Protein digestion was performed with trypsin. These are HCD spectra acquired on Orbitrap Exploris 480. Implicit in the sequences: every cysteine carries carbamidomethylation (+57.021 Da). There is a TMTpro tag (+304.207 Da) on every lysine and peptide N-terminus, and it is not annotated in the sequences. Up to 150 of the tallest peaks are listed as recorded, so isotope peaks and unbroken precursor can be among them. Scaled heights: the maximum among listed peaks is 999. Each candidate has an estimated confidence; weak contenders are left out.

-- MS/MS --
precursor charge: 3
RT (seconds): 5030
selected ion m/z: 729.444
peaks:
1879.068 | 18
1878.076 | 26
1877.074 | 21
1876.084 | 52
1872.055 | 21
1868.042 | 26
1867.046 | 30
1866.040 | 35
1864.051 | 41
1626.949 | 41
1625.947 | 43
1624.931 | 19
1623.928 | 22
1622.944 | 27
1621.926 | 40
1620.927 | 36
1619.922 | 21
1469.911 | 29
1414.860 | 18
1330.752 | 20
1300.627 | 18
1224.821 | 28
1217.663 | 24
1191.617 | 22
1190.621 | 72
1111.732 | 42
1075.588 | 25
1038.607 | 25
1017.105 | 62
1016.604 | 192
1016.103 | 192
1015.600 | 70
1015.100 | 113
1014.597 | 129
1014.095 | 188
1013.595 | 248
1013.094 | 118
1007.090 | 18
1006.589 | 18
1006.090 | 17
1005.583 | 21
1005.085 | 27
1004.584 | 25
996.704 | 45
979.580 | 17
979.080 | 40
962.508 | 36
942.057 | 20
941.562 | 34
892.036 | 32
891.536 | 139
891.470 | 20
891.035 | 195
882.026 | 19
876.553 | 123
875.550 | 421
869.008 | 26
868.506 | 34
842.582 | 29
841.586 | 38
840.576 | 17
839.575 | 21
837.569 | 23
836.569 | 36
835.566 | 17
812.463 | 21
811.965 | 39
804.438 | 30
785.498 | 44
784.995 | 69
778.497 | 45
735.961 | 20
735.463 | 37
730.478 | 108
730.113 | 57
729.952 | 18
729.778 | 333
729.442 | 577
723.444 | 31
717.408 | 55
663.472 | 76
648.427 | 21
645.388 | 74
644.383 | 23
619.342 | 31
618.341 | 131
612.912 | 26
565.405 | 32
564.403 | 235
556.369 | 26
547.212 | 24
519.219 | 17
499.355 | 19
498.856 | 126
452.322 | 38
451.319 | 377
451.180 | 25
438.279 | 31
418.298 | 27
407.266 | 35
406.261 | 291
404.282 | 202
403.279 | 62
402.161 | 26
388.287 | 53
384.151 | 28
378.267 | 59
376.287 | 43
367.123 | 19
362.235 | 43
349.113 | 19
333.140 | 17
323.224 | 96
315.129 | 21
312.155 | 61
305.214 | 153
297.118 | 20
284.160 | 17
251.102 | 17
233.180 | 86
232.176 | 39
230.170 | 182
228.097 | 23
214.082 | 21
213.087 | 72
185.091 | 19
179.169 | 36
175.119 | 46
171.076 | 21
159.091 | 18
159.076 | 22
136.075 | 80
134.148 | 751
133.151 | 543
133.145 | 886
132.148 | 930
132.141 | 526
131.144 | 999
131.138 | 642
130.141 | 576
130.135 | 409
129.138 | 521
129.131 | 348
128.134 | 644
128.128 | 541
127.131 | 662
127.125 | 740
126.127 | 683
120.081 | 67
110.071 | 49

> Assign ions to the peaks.
451.319 → y1+
564.403 → y2+
996.704 → y3+
498.856 → y3++
1111.732 → y4+
556.369 → y4++
1224.821 → y5+
612.912 → y5++
648.427 → y6++
1469.911 → y8+
735.463 → y8++
784.995 → y9++
891.035 → y11++
406.261 → b1+
618.341 → b3+
717.408 → b4+
804.438 → b5+
891.470 → b6+
962.508 → b7+
1075.588 → b8+
1190.621 → b9+
811.965 → b10++
868.506 → b11++
882.026 → y11-H2O++
378.267 → a1+
723.444 → precursor-H2O+++
729.442 → precursor+++
312.155 → int PDV
305.214 → whole tag
126.127 → tag reporter
127.125 → tag reporter
127.131 → tag reporter
128.128 → tag reporter
128.134 → tag reporter
129.131 → tag reporter
129.138 → tag reporter
130.135 → tag reporter
130.141 → tag reporter
131.138 → tag reporter
131.144 → tag reporter
132.141 → tag reporter
132.148 → tag reporter
133.145 → tag reporter
133.151 → tag reporter
134.148 → tag reporter
407.266 → b1+ isotope
452.322 → y1+ isotope
499.355 → y3++ isotope
565.405 → y2+ isotope
619.342 → b3+ isotope
729.778 → precursor+++ isotope
730.113 → precursor+++ 2nd isotope
735.961 → y8++ isotope
785.498 → y9++ isotope
812.463 → b10++ isotope
869.008 → b11++ isotope
891.536 → y11++ isotope
892.036 → y11++ 2nd isotope
1191.617 → b9+ isotope

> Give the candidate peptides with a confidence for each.
#1 TPDVSSALDKLK | 0.99

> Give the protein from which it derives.
Apolipoprotein C-I (APOC1, P02654), residues 27 to 38.

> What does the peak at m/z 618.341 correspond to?
It is b3+ at m/z 618.341: the first 3 residues (TPD), charge 1+.

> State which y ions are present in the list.
y1, y2, y3, y4, y5, y6, y8, y9 and y11.